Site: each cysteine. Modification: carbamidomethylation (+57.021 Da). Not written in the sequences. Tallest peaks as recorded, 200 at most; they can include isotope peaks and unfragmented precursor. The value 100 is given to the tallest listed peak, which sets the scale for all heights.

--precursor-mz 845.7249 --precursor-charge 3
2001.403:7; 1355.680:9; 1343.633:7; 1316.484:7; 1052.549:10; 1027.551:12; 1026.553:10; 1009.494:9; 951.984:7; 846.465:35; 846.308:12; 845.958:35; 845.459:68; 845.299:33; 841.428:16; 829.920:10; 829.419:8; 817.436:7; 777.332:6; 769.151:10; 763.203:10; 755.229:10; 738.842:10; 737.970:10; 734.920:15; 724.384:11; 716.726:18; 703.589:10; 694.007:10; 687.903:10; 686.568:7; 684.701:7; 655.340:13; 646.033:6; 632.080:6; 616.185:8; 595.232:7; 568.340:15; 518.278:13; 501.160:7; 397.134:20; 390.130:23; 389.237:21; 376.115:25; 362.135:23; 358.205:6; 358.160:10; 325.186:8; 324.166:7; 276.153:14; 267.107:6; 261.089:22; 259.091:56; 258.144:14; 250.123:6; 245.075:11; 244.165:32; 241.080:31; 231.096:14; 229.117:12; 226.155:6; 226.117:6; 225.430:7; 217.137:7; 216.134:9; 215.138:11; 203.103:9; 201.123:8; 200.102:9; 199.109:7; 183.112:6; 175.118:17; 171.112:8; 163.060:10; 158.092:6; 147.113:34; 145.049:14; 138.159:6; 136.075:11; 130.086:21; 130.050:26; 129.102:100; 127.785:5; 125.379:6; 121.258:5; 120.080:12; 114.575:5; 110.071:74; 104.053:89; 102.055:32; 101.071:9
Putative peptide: [+27.9949]-TEMEDLMSSKDDVGKSVHELEK
Confidence: likely, 80%
Alternative assignments: T[+27.9949]EMEDLMSSKDDVGKSVHELEK, unlikely, 5%
From protein: Myosin-9 (Myh9, Q8VDD5) | Residues: 1504-1525 | Observed mass: 2534.153 Da
Fragment ions (best match):
| m/z | ion |
|---|---|
| 102.055 | a1 |
| 104.053 | imm(M) |
| 110.071 | imm(H) |
| 129.102 | y1-H2O |
| 130.050 | b1 |
| 130.086 | y1-NH3 |
| 147.113 | y1 |
| 201.123 | internal DL-CO |
| 216.134 | internal SK |
| 229.117 | internal DL |
| 231.096 | a2 |
| 241.080 | b2-H2O |
| 245.075 | internal ED |
| 258.144 | y2-H2O |
| 259.091 | b2 |
| 261.089 | internal EM |
| 267.107 | internal HE |
| 276.153 | y2 |
| 324.166 | internal SVH |
| 358.160 | internal EDL |
| 362.135 | a3 |
| 376.115 | internal MED |
| 389.237 | y3 |
| 390.130 | b3 |
| 501.160 | b4-H2O |
| 518.278 | y4 |
| 616.185 | b5-H2O |
| 655.340 | y5 |
| 829.419 | y15++ |
| 829.920 | y15++ isotope |
| 841.428 | y7 |
| 1026.553 | y9 |
| 1027.551 | y9 isotope |
| 1355.680 | y12 |

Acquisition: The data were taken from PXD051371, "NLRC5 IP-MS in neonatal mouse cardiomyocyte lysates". Sample organism: Mus musculus. enzyme=trypsin. Instrument: Q Exactive HF (fragmentation by HCD).